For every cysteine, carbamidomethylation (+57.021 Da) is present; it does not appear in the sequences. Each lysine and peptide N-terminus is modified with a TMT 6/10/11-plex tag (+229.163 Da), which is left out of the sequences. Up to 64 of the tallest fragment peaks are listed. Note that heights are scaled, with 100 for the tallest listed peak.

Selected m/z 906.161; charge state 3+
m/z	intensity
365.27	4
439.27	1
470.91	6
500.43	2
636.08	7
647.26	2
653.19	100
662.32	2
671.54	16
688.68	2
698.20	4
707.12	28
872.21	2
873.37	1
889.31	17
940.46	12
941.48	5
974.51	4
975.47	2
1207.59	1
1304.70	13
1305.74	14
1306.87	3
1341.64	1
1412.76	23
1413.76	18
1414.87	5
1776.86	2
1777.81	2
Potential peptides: {"SVATGPMTPQAAAPPAVPPVFPEVR": "strong"}
Theoretical neutral mass: 2715.4621 Da; Matched intensity: 88%; Bonds covered: 7 of 24; Precursor neutral mass: 2715.461 Da; Residues whose order the peaks leave open: S1-T8, P9-A11, P15-V17, P18-V20, F21-R25
Fragment annotation:
365.27	4	?
439.27	1	?
470.91	6	y8++
500.43	2	?
636.08	7	b11++
647.26	2	y5
653.19	100	y12++
662.32	2	b12-H2O++
671.54	16	b12++
688.68	2	y13++
698.20	4	?
707.12	28	b13++
872.21	2	?
873.37	1	?
889.31	17	b17++
940.46	12	y8
941.48	5	y8 isotope
974.51	4	b8
975.47	2	b8 isotope
1207.59	1	y11
1304.70	13	y12
1305.74	14	?
1306.87	3	?
1341.64	1	b12
1412.76	23	b13
1413.76	18	b13 isotope
1414.87	5	?
1776.86	2	b17
1777.81	2	b17 isotope

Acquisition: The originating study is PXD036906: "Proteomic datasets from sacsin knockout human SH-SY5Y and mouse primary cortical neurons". Taxonomy: Mus musculus. The digestion used trypsin. The fragmentation method was CID. Fragment tolerance: 0.5 m/z.